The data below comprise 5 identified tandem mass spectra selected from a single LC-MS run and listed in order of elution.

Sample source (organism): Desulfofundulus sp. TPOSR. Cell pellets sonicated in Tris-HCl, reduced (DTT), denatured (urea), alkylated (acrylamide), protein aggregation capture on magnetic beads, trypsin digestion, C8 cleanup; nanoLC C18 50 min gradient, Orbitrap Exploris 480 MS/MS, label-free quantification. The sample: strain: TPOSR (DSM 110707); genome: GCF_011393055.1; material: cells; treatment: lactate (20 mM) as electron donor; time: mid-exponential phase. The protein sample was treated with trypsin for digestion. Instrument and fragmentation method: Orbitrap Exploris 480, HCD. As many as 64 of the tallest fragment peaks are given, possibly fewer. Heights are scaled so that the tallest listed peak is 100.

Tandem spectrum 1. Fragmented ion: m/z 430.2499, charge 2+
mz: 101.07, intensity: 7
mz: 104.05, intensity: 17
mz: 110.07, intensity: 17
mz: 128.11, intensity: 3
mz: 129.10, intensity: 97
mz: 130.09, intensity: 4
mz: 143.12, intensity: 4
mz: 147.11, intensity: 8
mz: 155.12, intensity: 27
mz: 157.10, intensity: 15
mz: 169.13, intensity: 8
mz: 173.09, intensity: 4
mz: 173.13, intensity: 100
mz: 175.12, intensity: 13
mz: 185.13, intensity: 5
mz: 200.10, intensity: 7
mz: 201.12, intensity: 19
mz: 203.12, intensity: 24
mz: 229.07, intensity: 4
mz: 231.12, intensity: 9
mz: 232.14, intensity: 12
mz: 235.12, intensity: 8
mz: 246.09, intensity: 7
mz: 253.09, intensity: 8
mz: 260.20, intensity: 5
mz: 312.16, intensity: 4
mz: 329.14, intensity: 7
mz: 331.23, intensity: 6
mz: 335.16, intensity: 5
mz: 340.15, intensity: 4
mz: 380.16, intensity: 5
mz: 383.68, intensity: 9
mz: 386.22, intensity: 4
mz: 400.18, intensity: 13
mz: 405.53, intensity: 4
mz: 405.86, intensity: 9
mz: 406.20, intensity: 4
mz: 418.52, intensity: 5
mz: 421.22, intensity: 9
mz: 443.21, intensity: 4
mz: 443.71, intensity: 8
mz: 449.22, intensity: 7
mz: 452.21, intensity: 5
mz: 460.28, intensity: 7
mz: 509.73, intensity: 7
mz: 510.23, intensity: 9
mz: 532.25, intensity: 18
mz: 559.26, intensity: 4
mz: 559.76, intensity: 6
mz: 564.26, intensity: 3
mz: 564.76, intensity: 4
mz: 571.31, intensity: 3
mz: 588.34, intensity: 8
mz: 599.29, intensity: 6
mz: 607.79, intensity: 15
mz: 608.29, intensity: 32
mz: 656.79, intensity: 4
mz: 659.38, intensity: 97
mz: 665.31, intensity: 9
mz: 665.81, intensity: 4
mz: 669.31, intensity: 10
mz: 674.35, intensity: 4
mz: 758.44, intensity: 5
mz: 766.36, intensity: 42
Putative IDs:
  TVAQEALK 0.99
Formula: C37H66N10O13 | Neutral mass: 858.485 Da
Labelled peaks:
* 147.11 = y1
* 260.20 = y2
* 331.23 = y3
* 460.28 = y4
* 588.34 = y5
* 659.38 = y6
* 758.44 = y7
* 201.12 = b2
* 129.10 = y1-H2O
* 130.09 = y1-NH3
* 571.31 = y5-NH3
* 173.13 = a2
* 329.14 = internal-AQE
* 400.18 = internal-AQEA
* 101.07 = imm. Q

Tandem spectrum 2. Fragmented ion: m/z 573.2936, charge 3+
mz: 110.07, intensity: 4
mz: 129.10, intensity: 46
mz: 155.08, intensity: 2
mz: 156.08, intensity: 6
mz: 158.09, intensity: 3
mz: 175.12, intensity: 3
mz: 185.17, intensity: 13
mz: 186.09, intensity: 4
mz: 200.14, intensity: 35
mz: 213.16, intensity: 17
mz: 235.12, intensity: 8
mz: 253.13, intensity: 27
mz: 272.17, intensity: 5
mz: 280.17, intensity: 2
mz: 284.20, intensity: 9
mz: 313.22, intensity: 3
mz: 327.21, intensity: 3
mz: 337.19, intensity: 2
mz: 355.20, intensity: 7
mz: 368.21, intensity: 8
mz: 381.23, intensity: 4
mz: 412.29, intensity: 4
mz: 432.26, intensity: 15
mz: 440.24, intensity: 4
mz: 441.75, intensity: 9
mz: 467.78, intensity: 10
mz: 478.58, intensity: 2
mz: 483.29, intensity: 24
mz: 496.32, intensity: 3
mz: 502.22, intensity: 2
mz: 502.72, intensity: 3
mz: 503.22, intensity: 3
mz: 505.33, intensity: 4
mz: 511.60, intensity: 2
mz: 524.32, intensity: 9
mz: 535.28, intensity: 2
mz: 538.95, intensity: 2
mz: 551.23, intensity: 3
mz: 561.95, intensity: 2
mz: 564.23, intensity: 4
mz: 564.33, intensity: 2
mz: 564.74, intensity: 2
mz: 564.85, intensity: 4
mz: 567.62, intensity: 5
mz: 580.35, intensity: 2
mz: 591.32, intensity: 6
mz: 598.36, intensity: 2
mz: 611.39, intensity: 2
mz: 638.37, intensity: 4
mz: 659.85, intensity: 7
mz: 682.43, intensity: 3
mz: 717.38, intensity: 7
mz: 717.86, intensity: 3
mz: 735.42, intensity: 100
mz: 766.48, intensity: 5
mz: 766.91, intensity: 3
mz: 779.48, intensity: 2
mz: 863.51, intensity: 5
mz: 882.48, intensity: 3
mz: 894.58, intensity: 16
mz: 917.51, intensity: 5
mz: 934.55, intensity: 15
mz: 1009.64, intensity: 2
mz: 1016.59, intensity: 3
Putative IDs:
  NAVDHGIEPPEERVR 0.90
Formula: C72H116N24O25 | Neutral mass: 1716.859 Da
Labelled peaks:
* 175.12 = y1
* 280.17 = y4²⁺
* 882.48 = y7
* 441.75 = y7²⁺
* 591.32 = y10²⁺
* 659.85 = y11²⁺
* 478.58 = y12³⁺
* 766.91 = y13²⁺
* 511.60 = y13³⁺
* 535.28 = y14³⁺
* 186.09 = b2
* 158.09 = a2
* 567.62 = precursor-NH3³⁺
* 110.07 = imm. H

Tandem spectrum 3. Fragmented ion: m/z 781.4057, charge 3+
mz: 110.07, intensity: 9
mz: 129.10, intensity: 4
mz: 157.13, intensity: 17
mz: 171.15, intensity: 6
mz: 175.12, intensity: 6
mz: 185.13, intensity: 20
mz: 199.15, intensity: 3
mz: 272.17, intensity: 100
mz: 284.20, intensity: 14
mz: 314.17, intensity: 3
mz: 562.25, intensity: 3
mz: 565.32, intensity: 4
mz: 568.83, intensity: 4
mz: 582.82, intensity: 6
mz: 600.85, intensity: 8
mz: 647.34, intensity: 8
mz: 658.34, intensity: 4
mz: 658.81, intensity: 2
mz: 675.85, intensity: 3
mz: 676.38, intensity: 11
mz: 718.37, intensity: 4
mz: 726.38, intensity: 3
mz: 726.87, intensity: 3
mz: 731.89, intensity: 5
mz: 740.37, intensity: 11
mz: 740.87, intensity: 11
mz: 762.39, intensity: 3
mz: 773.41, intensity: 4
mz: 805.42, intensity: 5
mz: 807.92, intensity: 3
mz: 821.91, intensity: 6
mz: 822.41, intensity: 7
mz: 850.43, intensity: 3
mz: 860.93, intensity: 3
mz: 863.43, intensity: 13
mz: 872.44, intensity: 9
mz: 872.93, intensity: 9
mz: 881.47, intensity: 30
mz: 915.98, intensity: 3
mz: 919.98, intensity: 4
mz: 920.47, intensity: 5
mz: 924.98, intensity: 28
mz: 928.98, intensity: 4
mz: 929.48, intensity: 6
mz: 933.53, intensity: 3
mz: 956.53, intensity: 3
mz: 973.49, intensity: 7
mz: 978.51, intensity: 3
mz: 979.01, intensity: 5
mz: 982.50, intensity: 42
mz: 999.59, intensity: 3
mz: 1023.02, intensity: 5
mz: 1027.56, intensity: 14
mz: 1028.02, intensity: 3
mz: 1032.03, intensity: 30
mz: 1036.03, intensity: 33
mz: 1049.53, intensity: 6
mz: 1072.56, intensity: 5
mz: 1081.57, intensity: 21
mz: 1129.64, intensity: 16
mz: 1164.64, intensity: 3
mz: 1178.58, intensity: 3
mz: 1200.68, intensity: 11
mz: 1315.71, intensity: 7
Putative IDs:
  GQLRPVGFTAHEGEYTIVDPR 0.99
Formula: C104H160N30O32 | Neutral mass: 2341.195 Da
Labelled peaks:
* 175.12 = y1
* 272.17 = y2
* 1049.53 = y9
* 1178.58 = y10
* 762.39 = y20³⁺
* 956.53 = b9
* 1027.56 = b10
* 1164.64 = b11
* 582.82 = b11²⁺
* 647.34 = b12²⁺
* 675.85 = b13²⁺
* 740.37 = b14²⁺
* 821.91 = b15²⁺
* 872.44 = b16²⁺
* 928.98 = b17²⁺
* 978.51 = b18²⁺
* 1036.03 = b19²⁺
* 863.43 = b16-H2O²⁺
* 919.98 = b17-H2O²⁺
* 920.47 = b17-NH3²⁺
* 999.59 = a10
* 110.07 = imm. H
* 740.87 = b14²⁺ 13C
* 822.41 = b15²⁺ 13C
* 929.48 = b17²⁺ 13C
* 979.01 = b18²⁺ 13C

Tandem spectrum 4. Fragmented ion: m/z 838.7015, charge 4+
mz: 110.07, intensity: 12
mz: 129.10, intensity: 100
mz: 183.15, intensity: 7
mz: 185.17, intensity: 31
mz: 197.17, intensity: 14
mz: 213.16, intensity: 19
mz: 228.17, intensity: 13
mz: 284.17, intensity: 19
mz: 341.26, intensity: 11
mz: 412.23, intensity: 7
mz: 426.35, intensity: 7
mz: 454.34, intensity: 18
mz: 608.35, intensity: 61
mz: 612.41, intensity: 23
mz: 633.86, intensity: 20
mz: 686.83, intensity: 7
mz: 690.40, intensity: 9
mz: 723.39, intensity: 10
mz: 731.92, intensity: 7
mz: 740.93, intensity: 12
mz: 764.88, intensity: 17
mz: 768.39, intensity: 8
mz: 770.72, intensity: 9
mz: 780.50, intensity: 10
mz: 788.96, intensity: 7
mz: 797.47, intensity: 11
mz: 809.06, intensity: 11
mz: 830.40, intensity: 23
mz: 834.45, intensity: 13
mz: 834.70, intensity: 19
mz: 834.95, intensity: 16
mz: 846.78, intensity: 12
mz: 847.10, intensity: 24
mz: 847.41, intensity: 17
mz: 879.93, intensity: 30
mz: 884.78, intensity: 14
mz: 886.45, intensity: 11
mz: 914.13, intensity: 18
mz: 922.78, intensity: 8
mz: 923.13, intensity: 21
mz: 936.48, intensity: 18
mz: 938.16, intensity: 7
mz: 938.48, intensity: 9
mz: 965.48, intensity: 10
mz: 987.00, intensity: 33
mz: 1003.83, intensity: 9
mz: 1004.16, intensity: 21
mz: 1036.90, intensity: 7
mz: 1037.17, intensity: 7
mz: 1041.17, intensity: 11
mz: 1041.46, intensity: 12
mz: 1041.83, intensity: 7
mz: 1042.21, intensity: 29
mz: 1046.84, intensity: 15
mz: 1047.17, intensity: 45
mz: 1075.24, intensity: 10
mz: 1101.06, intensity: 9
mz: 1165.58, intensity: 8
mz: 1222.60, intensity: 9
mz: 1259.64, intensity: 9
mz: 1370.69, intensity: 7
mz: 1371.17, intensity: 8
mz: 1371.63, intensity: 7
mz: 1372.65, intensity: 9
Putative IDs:
  KVLISAPAKNEDITIVMGVNEDKYDPAQHR 0.90
Formula: C146H239N41O47S | Neutral mass: 3350.777 Da
Labelled peaks:
* 1372.65 = y11
* 686.83 = y11²⁺
* 764.88 = y13²⁺
* 830.40 = y14²⁺
* 879.93 = y15²⁺
* 936.48 = y16²⁺
* 987.00 = y17²⁺
* 1101.06 = y19²⁺
* 1165.58 = y20²⁺
* 1222.60 = y21²⁺
* 1370.69 = y24²⁺
* 914.13 = y24³⁺
* 1042.21 = y28³⁺
* 1075.24 = y29³⁺
* 228.17 = b2
* 341.26 = b3
* 454.34 = b4
* 612.41 = b6
* 780.50 = b8
* 633.86 = b12²⁺
* 690.40 = b13²⁺
* 740.93 = b14²⁺
* 797.47 = b15²⁺
* 731.92 = b14-H2O²⁺
* 788.96 = b15-NH3²⁺
* 426.35 = a4
* 834.45 = precursor-NH3⁴⁺
* 110.07 = imm. H
* 834.70 = precursor-NH3⁴⁺ 13C
* 834.95 = precursor-NH3⁴⁺ 13C2

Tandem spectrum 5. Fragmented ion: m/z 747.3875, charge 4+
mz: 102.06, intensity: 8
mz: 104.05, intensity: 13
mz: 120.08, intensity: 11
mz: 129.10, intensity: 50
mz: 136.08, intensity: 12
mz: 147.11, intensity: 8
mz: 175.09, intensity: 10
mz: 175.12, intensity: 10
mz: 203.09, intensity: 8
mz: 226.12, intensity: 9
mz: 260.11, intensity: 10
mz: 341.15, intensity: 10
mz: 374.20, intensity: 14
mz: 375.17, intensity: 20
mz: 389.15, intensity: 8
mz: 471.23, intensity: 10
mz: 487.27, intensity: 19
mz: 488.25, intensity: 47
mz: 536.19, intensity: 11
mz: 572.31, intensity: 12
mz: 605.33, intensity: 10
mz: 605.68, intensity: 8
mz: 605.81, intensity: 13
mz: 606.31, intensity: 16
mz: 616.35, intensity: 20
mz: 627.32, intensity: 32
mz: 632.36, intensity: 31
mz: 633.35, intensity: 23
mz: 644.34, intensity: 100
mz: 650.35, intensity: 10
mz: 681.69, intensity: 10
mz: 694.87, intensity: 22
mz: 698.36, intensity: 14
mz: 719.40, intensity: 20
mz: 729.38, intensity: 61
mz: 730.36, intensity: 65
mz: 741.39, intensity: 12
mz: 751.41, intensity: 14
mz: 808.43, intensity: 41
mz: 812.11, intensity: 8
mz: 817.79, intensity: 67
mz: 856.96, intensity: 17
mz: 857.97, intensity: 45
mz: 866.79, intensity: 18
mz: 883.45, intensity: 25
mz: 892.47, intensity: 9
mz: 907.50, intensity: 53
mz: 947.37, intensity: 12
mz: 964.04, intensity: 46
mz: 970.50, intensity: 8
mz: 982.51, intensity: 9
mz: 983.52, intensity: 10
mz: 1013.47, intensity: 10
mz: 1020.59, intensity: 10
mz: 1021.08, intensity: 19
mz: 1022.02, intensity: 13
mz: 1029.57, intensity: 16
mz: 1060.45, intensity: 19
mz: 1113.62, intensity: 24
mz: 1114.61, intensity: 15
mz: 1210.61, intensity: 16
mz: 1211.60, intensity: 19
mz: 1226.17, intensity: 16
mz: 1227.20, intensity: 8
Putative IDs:
  MAGEM[Oxidation]PQDAIIVVNLSGRGDKDVQTVAR 0.90
Formula: C124H212N38O43S2 | Neutral mass: 2985.521 Da
Labelled peaks:
* 175.12 = y1
* 694.87 = y13²⁺
* 751.41 = y14²⁺
* 808.43 = y15²⁺
* 857.97 = y16²⁺
* 572.31 = y16³⁺
* 907.50 = y17²⁺
* 605.33 = y17³⁺
* 964.04 = y18²⁺
* 1020.59 = y19²⁺
* 1113.62 = y21²⁺
* 1226.17 = y23²⁺
* 817.79 = y23³⁺
* 866.79 = y24³⁺
* 203.09 = b2
* 260.11 = b3
* 389.15 = b4
* 536.19 = b5
* 947.37 = b9
* 1060.45 = b10
* 175.09 = a2
* 341.15 = internal-PQD
* 102.06 = imm. E
* 104.05 = imm. M